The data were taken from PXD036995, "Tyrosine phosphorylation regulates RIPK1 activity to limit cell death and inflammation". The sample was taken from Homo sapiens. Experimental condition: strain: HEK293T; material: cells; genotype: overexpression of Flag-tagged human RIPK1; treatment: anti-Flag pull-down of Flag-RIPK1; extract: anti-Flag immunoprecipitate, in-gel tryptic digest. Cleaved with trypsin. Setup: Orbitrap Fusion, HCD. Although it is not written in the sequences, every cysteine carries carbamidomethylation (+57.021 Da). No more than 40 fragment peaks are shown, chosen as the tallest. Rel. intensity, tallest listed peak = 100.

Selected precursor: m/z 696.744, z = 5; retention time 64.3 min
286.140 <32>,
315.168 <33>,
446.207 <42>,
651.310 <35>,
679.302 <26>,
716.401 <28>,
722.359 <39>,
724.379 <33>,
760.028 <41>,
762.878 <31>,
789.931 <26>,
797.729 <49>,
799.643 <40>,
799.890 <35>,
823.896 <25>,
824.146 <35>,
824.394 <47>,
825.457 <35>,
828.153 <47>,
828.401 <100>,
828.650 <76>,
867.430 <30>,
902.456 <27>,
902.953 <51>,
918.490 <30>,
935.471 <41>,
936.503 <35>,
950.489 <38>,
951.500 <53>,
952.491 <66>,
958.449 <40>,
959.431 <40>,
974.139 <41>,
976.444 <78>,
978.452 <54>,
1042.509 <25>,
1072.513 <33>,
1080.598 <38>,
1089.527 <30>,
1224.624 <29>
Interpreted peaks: 315.168 is y(3); 446.207 is y(4); 722.359 is y(6); 935.471 is y(8); 978.452 is y(16)^2; 1042.509 is y(17)^2; 760.028 is y(19)^3; 797.729 is y(20)^3; 286.140 is b(3); 976.444 is b(9); 1089.527 is b(10)
Candidate peptides: {"GIDFKEDGNILGHKLEYNYNSHNVYIMAD(-h2o)K": "40%", "something else": "60%"}
Neutral mass: 3478.684 Da